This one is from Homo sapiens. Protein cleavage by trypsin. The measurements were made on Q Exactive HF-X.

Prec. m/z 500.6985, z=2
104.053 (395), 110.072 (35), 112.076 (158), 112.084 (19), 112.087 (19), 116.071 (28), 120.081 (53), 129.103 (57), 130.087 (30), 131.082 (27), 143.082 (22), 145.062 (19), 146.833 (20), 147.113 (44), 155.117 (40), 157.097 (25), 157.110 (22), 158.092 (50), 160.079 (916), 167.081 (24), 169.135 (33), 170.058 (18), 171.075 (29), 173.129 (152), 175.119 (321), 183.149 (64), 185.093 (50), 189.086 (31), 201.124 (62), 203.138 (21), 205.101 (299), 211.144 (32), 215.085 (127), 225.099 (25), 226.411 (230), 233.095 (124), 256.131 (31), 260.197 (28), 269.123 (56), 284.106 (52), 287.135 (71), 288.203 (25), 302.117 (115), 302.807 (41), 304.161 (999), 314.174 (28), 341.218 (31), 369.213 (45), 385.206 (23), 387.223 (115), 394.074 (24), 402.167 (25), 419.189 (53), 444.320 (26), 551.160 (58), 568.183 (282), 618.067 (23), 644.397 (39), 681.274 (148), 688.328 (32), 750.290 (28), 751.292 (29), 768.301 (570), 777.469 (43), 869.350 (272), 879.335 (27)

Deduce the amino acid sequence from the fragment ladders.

From precursor m/z 500.6985 and charge 2+, the neutral mass comes to 999.382 Da.

From a start of water plus a proton (19.018), the y ions read from the C-terminal end:
y1 175.119: +156.101 = R
y2 304.161: +129.042 = E
y3 419.189: +115.028 = D
y4 568.183: +148.994 = C(+45.99)
y5 681.274: +113.091 = L/I
y6 768.301: +87.027 = S
y7 869.350: +101.049 = T
Last y ion to whole peptide (MH+): 131.04 = M

Matched peptide: MTSIC[Methylthio]DER. Calculated mass: 999.382 Da. Telling L from I takes more than these masses.

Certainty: firm
What each peak is:
- y1, 175.119
- y2, 304.161
- y3, 419.189
- y4, 568.183
- y5, 681.274
- y6, 768.301
- y7, 869.350
- b2, 233.095
- y1-H2O, 157.110
- y1-NH3, 158.092
- y2-NH3, 287.135
- y4-NH3, 551.160
- y6-H2O, 750.290
- b2-H2O, 215.085
- b3-H2O, 302.117
- a2, 205.101
- int(TS-H2O), 171.075
- int(SI-CO), 173.129
- int(TS), 189.086
- int(SI), 201.124
- int(C[Methylthio]DE), 394.074
- imm(M), 104.053
- imm(R-NH3), 112.087